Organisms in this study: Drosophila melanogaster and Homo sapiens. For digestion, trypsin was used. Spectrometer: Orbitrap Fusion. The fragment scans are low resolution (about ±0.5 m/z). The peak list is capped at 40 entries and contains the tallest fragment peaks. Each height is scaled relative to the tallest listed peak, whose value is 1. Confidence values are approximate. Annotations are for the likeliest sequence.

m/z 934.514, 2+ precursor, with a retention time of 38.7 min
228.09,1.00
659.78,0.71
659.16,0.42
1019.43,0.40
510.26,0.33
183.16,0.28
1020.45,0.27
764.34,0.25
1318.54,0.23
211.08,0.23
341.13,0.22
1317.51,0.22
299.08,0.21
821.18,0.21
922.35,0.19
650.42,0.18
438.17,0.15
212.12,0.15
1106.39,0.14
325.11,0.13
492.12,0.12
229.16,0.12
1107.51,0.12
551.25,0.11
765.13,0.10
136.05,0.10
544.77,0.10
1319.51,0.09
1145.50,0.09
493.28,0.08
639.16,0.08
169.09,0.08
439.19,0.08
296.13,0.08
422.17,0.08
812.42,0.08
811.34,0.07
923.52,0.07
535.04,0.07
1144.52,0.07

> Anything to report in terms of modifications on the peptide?
None.

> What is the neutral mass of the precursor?
It is 1867.013 Da, since (m/z − 1.00728) × 2 gives that value.

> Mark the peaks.
y4 (492.12), y5 +F (639.16), y7 +PW (922.35), y8 +P (1019.43), y8^2 (510.26), y9 +S (1106.39), y11 +PN (1317.51), y11^2 (659.78), y13^2 +PL (764.34), y14^2 +I (821.18), b2 +LN (228.09), b3 +I (341.13), b4 +P (438.17), b5 +L (551.25), y9-H2O^2 (544.77), y11-H2O^2 (650.42), b2-NH3 (211.08), y7 iso1 (923.52), y8 iso1 (1020.45), y9 iso1 (1107.51)

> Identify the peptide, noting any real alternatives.
LNIPLPNSPPWFGIFR, 99%

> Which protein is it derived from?
LD24704p (Dmel\CG16903, Q9W526, Drosophila melanogaster), residues 289 to 304; it is shared, with other genes numbering 1.

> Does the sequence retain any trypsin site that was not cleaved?
Zero missed sites.

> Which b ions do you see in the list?
b2, b3, b4 and b5.

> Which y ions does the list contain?
y4, y5, y7, y8, y9, y11, y13 and y14.